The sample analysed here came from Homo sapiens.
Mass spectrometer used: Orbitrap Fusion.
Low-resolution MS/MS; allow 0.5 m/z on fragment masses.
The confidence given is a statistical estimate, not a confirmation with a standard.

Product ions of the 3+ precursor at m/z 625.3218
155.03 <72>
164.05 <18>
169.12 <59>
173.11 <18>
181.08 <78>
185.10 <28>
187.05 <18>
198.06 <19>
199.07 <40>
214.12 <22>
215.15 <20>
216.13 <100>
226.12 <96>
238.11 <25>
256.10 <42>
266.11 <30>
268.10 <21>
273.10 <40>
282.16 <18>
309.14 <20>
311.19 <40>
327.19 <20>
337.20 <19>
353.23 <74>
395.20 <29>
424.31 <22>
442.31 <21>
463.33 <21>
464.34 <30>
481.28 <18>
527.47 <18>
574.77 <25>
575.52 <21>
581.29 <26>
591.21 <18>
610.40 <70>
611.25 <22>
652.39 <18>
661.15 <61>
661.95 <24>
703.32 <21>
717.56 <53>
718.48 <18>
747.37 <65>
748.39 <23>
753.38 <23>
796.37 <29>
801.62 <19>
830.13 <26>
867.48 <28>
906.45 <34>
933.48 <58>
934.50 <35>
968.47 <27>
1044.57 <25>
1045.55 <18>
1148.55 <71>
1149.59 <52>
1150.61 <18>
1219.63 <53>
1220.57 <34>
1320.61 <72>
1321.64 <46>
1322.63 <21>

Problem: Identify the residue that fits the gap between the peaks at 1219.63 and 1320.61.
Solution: Measured gap 100.98 versus residue mass 101.05: a match to threonine (T).

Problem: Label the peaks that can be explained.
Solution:
mz,ion
155.03,y1
256.10,y2
353.23,y3
481.28,y4
747.37,y6
933.48,y8
1148.55,y10
574.77,y10^2
1219.63,y11
1320.61,y12
661.15,y12^2
717.56,y13^2
801.62,y15^2
830.13,y16^2
216.13,b2
273.10,b3
238.11,y2-18
464.34,y4-17
198.06,b2-18
199.07,b2-17
796.37,b9-17
610.40,y5 or y11^2
748.39,y6 13C
934.50,y8 13C
1149.59,y10 13C
1220.57,y11 13C
1321.64,y12 13C

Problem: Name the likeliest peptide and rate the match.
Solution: {"SQGPALTASQSVHEQPTK(+8)": 0.99}

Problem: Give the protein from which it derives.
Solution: TRAF2 and NCK-interacting protein kinase (TNIK, Q9UKE5), residues 600 to 617.